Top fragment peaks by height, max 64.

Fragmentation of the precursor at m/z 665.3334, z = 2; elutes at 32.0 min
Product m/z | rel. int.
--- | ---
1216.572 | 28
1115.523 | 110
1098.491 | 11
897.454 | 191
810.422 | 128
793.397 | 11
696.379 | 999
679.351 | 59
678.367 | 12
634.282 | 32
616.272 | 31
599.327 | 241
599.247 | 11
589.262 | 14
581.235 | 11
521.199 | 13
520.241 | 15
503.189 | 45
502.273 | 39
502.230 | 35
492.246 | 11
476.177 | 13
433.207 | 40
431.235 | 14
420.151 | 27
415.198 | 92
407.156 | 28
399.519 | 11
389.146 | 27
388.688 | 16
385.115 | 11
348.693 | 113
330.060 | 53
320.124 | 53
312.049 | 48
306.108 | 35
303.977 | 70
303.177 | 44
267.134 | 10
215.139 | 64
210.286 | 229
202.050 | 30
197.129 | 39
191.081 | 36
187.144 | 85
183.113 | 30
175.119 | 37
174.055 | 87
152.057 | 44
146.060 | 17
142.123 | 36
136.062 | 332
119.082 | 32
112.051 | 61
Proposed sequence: ITW(diox)SNPPAQGAR - 90%
Monoisotopic mass: 1328.6473 Da | Backbone bonds with an ion: 10 of 11 | Neutral mass: 1328.652 Da
Peaks accounted for:
- y1, 175.119
- y3, 303.177
- y4, 431.235
- y5, 502.273
- y6, 599.327
- y7, 696.379
- y7^2, 348.693
- y8, 810.422
- y9, 897.454
- y10, 1115.523
- y11, 1216.572
- b2, 215.139
- b3, 433.207
- b4, 520.241
- b5, 634.282
- y7-NH3, 679.351
- y8-NH3, 793.397
- y10-NH3, 1098.491
- b2-H2O, 197.129
- b3-H2O, 415.198
- b4-H2O, 502.230
- b5-H2O, 616.272
- a2, 187.144
- a4, 492.246
- int(W(diox)S), 306.108
- int(TW(diox)), 320.124
- int(TW(diox)S-H2O), 389.146
- int(TW(diox)S), 407.156
- int(W(diox)SN), 420.151
- int(TW(diox)SN), 521.199

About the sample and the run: This one is from Mus musculus. Sample conditions: material: brain hemisphere dissociated cells; genotype: wild type (R6/2 littermate); treatment: not cross-linked; extract: oligo(dT) pull-down of RNA-bound peptides; method: Q Exactive HF, C18 nanoLC, DDA. Digestion: trypsin. Peptides were fragmented with HCD.